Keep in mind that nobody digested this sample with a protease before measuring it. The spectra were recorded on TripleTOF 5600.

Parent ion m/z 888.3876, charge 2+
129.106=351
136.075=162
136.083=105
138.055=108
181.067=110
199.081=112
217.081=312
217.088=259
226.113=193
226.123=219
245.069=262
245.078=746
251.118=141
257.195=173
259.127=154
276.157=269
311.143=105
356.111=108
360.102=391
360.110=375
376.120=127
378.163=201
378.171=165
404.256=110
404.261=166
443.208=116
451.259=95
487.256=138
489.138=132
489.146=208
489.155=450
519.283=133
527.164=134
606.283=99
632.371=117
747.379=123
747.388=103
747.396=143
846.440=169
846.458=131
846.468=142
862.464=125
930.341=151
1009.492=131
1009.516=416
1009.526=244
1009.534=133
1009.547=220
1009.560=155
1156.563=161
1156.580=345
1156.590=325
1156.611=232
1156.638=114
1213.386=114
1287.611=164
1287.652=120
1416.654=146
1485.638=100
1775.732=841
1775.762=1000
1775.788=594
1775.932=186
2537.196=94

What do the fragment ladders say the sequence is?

The precursor m/z of 888.3876 at charge 2+ translates to a neutral mass of 1774.761 Da.

From a start of water plus a proton (19.018), the y ions read from the C-terminal end:
y2 276.157: +257.139 = maybe E + K, or R + T; order not shown
y3 404.256: +128.099 = K
y4 519.283: +115.027 = D
y5 632.371: +113.088 = L/I
y6 747.388: +115.017 = D
y7 846.458: +99.070 = V
y8 1009.516: +163.058 = Y
y9 1156.590: +147.074 = F
y10 1287.611: +131.021 = M
y11 1416.654: +129.043 = E
Subtracting the last y ion from MH+: 359.11 = a stretch that the mass alone does not identify

For the b series, read from the N-terminus and start from a proton (1.007):
b2 245.078: +244.071 = maybe D + E, or M(+15.99) + P; order not shown
b3 360.102: +115.024 = D
b4 489.146: +129.044 = E

The steps fix <gap 244.071>DEMFYVDLDK<gap 257.139>, where a mass stands for residues that they leave open. L = Leu or Ile.

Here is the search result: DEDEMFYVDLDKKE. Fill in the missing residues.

244.071 Da is DE, whose residues add up to 244.070.
257.139 Da is KE, whose residues add up to 257.138.
Its calculated mass is 1774.761 Da, and the precursor gives 1774.761.

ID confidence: 0.99
What each peak is:
prec	1775.762
b2	245.078
y8	1009.516
b3	360.102
y9	1156.590
a2	217.081
y2	276.157
b4	489.146
y10	1287.611
imm Y	136.075
y2-NH3	259.127
y11	1416.654
y4	519.283
y7	846.458
internal DEM	376.120
y5	632.371
y3	404.256
y6	747.388